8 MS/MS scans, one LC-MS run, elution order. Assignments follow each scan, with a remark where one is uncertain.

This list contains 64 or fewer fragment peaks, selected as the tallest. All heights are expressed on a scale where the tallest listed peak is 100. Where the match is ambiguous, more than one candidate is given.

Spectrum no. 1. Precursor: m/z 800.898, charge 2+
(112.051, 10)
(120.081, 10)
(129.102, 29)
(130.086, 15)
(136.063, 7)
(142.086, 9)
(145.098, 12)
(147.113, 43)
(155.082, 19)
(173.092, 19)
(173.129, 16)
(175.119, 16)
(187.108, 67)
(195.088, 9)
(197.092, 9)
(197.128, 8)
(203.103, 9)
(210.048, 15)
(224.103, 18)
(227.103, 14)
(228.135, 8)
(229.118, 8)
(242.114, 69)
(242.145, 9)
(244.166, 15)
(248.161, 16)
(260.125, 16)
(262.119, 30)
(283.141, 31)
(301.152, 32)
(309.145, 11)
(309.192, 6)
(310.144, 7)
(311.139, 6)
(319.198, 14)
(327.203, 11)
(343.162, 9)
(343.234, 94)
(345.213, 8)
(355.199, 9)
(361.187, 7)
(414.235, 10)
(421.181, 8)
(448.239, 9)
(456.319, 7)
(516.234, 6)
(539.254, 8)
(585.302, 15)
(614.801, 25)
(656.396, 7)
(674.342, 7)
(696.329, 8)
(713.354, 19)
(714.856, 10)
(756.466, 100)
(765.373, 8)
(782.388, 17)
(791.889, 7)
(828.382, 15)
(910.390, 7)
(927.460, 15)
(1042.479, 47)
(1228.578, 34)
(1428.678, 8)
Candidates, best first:
  ATSIK[Carboxymethyl]DVDQHEATK [leaning]
Peak identities: y1-H2O at 129.102 | y1-NH3 at 130.086 | a2 at 145.098 | y1 at 147.113 | b2-H2O at 155.082 | b2 at 173.092 | b3-H2O at 242.114 | y2 at 248.161 | b3 at 260.125 | y3 at 319.198 | internal VDQ at 343.162 | b4-H2O at 355.199 | y4 at 448.239 | internal K[Carboxymethyl]DVD at 516.234 | y5 at 585.302 | y10²⁺ at 614.801 | b6 at 674.342 | y6-NH3 at 696.329 | y6 at 713.354 | y12²⁺ at 714.856 | y13²⁺ at 765.373 | prec-H2O²⁺ at 791.889 | y7 at 828.382 | y8 at 927.460 | y9 at 1042.479 | y10 at 1228.578 | y12 at 1428.678

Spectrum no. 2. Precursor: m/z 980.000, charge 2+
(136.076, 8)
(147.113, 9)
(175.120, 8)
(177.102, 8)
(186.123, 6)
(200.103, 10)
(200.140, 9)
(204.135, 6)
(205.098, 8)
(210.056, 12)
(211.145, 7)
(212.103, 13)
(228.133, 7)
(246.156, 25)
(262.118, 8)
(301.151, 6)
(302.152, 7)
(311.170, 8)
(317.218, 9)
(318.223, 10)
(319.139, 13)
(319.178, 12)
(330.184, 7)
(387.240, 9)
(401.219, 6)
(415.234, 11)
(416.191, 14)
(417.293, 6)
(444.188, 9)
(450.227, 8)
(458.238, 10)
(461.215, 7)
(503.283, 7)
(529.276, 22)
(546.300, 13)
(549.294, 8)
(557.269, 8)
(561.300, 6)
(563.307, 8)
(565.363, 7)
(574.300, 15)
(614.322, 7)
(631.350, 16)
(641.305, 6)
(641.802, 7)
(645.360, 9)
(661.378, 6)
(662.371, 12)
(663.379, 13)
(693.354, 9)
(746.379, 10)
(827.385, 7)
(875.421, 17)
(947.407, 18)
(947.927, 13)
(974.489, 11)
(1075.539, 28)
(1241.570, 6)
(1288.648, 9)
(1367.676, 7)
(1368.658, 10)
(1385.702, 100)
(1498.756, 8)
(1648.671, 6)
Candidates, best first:
  AAGFNLPNVTVEDQGKNK[Carbamidomethyl] [tentative]
  AAGFNLPNVTVEDQGK[Carbamidomethyl]NK [doubtful]
Localization is not certain.
Peak identities, assuming the first: internal GF-CO at 177.102 | y1-H2O at 186.123 | b3 at 200.103 | internal NL-CO at 200.140 | y1 at 204.135 | internal GF at 205.098 | internal LP at 211.145 | internal PN at 212.103 | internal NL at 228.133 | internal FN at 262.118 | y2-NH3 at 301.151 | internal PNV at 311.170 | internal GFN at 319.139 | b5-NH3 at 444.188 | b5 at 461.215 | a6 at 546.300 | b6-NH3 at 557.269 | b6 at 574.300 | y5-NH3 at 614.322 | y5 at 631.350 | y12²⁺ at 693.354 | y6 at 746.379 | y7 at 875.421 | y8 at 974.489 | y9 at 1075.539 | y11 at 1288.648 | y12 at 1385.702

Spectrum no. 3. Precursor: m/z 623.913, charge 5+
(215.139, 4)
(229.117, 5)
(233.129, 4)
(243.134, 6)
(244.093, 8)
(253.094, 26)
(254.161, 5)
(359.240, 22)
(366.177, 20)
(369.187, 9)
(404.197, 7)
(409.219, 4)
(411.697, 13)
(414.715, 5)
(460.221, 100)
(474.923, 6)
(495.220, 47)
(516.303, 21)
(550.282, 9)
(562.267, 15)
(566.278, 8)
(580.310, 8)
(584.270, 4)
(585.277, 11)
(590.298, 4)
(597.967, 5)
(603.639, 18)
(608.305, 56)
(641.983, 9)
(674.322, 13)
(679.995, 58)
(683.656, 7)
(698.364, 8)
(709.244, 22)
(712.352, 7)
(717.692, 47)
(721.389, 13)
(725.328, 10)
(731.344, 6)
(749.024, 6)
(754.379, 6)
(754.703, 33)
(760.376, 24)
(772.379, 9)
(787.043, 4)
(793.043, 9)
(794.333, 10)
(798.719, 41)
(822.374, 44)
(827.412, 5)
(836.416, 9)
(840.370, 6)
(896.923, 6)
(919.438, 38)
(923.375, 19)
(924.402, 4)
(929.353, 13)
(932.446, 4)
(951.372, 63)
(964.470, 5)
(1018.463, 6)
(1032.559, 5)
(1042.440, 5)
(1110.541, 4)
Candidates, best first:
  DHLELIDQLNDEQERRHQEELDALR isolated at M+1 [confident]
Share of listed intensity explained: 46%; From protein: Ribosome-binding protein 1 (tcc-1, Q9GRZ9); Species: Caenorhabditis elegans
Peak identities: internal LE-CO at 215.139 | internal ID at 229.117 | internal LE at 243.134 | internal DQ at 244.093 | b2 at 253.094 | y3 at 359.240 | b3 at 366.177 | y11³⁺ at 474.923 | b4 at 495.220 | a5 at 580.310 | b5-H2O at 590.298 | y14³⁺ at 603.639 | b5 at 608.305 | y15³⁺ at 641.983 | y16³⁺ at 679.995 | y17³⁺ at 717.692 | b6 at 721.389 | y18³⁺ at 760.376 | y19³⁺ at 798.719 | b7 at 836.416 | b22³⁺ at 919.438 | b8 at 964.470

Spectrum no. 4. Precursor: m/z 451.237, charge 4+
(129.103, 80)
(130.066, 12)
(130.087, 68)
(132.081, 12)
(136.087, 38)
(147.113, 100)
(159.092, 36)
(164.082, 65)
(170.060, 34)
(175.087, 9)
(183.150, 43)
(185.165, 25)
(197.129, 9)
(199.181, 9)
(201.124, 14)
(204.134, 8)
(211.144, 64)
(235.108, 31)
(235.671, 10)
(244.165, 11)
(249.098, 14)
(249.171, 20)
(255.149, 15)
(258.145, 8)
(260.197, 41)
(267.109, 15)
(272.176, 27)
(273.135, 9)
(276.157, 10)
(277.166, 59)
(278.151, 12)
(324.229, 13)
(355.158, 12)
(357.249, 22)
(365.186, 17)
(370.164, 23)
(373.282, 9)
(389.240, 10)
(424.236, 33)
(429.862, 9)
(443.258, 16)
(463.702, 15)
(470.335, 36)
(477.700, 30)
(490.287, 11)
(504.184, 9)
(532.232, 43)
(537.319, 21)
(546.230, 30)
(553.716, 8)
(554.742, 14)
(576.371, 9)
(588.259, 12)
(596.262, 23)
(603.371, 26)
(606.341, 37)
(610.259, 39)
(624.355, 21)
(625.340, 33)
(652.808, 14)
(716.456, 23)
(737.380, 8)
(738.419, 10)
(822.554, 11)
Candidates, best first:
  LVETLC[Carbamidomethyl]AEHQIPLIK and a calcium ion in place of two protons (+37.947 Da), position not fixed by the fragments [fairly confident]
From protein: Small ribosomal subunit protein eS12 (rps-12, P49196); Species: Caenorhabditis elegans
Peak identities: y1-H2O at 129.103 | y1-NH3 at 130.087 | y1 at 147.113 | a2 at 185.165 | y4²⁺ at 235.671 | y2 at 260.197 | internal IPL at 324.229 | y3 at 373.282 | y4 at 470.335 | b9²⁺ at 546.230 | b10²⁺ at 610.259

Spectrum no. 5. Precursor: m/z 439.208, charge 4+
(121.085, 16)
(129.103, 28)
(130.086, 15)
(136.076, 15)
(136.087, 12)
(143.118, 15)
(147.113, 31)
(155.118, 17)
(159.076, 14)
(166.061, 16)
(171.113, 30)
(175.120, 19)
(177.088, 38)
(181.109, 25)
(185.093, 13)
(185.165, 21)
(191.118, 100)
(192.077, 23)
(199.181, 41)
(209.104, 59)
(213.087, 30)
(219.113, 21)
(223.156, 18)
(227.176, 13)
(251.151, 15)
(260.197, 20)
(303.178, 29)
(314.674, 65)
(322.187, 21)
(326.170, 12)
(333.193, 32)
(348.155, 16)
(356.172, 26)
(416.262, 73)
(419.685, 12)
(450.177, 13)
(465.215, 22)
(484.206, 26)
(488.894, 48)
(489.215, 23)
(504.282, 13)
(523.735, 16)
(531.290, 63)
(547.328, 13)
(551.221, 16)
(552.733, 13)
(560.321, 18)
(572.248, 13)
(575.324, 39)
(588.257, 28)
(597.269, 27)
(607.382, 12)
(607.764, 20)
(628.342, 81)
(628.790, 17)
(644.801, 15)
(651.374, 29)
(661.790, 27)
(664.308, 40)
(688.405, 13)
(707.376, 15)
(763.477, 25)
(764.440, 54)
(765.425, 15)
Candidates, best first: unidentified

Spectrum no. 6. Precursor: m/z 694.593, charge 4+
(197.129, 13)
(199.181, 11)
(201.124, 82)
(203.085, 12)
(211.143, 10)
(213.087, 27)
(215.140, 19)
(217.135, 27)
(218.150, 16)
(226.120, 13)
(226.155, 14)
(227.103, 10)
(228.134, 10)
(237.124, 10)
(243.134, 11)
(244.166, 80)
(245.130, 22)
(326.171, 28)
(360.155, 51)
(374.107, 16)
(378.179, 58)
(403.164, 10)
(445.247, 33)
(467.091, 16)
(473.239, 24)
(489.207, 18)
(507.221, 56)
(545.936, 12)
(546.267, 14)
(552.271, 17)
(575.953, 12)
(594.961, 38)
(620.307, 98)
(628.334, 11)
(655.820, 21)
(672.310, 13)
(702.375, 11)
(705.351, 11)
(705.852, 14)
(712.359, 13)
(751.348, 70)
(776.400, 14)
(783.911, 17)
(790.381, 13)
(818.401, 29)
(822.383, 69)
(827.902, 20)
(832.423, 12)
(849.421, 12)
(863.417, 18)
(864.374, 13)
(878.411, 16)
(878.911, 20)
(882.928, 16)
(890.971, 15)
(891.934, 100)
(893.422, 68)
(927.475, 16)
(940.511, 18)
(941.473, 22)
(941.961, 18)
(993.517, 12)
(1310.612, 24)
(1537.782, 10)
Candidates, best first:
  FPDIPIHVHTHDTSGAGVAAMLEC[Carbamidomethyl]AK isolated at M+1 [confident]
Share of listed intensity explained: 68%; From protein: Pyruvate carboxylase 1 (pyc-1, O17732); Species: Caenorhabditis elegans
Peak identities: y2-NH3 at 201.124 | internal AM at 203.085 | internal IP at 211.143 | internal PD at 213.087 | internal LE-CO at 215.140 | a2 at 217.135 | y2 at 218.150 | internal AGV at 228.134 | internal LE at 243.134 | b2 at 245.130 | internal PDI at 326.171 | b3 at 360.155 | y3 at 378.179 | internal LEC[Carbamidomethyl] at 403.164 | a4 at 445.247 | b4 at 473.239 | y4-H2O at 489.207 | y4 at 507.221 | b15³⁺ at 552.271 | b16³⁺ at 575.953 | b17³⁺ at 594.961 | y5 at 620.307 | b12²⁺ at 705.351 | b12²⁺ iso1 at 705.852 | y6 at 751.348 | b14-H2O²⁺ at 790.381 | y7 at 822.383 | b15²⁺ at 827.902 | b16²⁺ at 863.417 | b17-H2O²⁺ at 882.928 | b17²⁺ at 891.934 | y8 at 893.422 | b18²⁺ at 941.473

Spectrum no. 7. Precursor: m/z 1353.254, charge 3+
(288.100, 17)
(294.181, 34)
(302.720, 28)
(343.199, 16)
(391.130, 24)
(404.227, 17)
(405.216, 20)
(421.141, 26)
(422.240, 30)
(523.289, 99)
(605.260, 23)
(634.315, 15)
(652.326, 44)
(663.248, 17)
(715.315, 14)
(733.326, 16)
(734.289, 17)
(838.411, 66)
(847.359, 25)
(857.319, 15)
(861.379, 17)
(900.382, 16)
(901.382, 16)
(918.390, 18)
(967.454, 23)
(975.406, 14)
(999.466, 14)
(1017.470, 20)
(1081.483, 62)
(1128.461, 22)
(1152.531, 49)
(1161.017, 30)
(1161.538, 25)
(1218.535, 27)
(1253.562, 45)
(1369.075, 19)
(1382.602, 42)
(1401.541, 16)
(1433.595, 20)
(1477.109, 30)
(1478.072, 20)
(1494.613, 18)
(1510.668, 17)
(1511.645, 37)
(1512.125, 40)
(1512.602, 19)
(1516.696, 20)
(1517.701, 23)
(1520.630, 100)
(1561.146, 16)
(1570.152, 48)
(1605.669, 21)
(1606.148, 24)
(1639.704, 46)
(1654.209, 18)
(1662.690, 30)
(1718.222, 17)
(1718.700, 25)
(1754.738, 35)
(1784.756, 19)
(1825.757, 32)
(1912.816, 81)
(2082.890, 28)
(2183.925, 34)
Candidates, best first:
  ALGTM[Oxidation]DQNAVSSEWDDHTGISADEQETANEWETQFK isolated at M+1 [confident]
Share of listed intensity explained: 79%; From protein: Protein vem-1 (vem-1, Q7YZW5); Species: Caenorhabditis elegans
Peak identities: y2 at 294.181 | b4 at 343.199 | y3-H2O at 404.227 | y3-NH3 at 405.216 | y3 at 422.240 | y4 at 523.289 | b6 at 605.260 | y5-H2O at 634.315 | y5 at 652.326 | b7-H2O at 715.315 | b7 at 733.326 | y6 at 838.411 | b8 at 847.359 | b9-H2O at 900.382 | b9-NH3 at 901.382 | b9 at 918.390 | y7 at 967.454 | b10-H2O at 999.466 | b10 at 1017.470 | y8 at 1081.483 | y9 at 1152.531 | y20²⁺ at 1161.017 | y21²⁺ at 1218.535 | y10 at 1253.562 | y23²⁺ at 1369.075 | y11 at 1382.602 | y24²⁺ at 1433.595 | y25²⁺ at 1477.109 | y12 at 1510.668 | y26-H2O²⁺ at 1511.645 | y26-NH3²⁺ at 1512.125 | y26²⁺ at 1520.630 | y27-H2O²⁺ at 1561.146 | y27²⁺ at 1570.152 | y28²⁺ at 1605.669 | y13 at 1639.704 | y29-NH3²⁺ at 1654.209 | y29²⁺ at 1662.690 | y30-NH3²⁺ at 1718.222 | b16-H2O at 1718.700 | y14 at 1754.738 | y15 at 1825.757 | y16 at 1912.816 | y18 at 2082.890 | y19 at 2183.925

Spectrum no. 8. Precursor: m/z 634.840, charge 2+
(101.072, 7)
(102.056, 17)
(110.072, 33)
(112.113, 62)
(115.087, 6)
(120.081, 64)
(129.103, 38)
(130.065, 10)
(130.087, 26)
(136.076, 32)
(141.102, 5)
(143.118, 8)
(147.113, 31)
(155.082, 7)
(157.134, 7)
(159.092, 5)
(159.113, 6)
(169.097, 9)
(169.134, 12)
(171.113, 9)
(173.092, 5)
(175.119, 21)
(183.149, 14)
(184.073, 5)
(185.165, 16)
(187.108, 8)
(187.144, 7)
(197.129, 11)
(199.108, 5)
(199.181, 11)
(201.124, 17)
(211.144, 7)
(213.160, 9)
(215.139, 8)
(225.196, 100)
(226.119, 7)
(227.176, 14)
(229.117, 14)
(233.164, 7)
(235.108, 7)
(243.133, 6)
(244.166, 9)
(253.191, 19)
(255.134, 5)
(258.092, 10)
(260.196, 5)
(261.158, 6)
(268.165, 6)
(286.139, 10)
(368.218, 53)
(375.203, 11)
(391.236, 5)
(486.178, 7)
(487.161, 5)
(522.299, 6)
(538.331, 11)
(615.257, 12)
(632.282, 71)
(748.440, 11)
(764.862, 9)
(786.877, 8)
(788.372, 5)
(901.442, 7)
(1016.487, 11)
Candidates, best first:
  [Delta:H(2)C(2)]-LIDIGVPC[Carbamidomethyl]NNK [fairly confident]
Share of listed intensity explained: 56%; From protein: Small ribosomal subunit protein uS2 (rps-0, P46769); Species: Caenorhabditis elegans
Peak identities: a1 at 112.113 | y1-H2O at 129.103 | y1-NH3 at 130.087 | internal IG-CO at 143.118 | y1 at 147.113 | internal VP-CO at 169.134 | internal IG at 171.113 | internal VP at 197.129 | internal ID-CO at 201.124 | a2 at 225.196 | internal ID at 229.117 | b2 at 253.191 | internal PC[Carbamidomethyl] at 258.092 | y2 at 261.158 | internal DIG at 286.139 | b3 at 368.218 | y3 at 375.203 | internal PC[Carbamidomethyl]NN at 486.178 | b5 at 538.331 | y5-NH3 at 615.257 | y5 at 632.282 | y7 at 788.372 | y9 at 1016.487

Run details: Species in the dataset: Caenorhabditis elegans and Homo sapiens. Protease for the digest: trypsin. MS/MS on Q Exactive HF, fragmentation by HCD.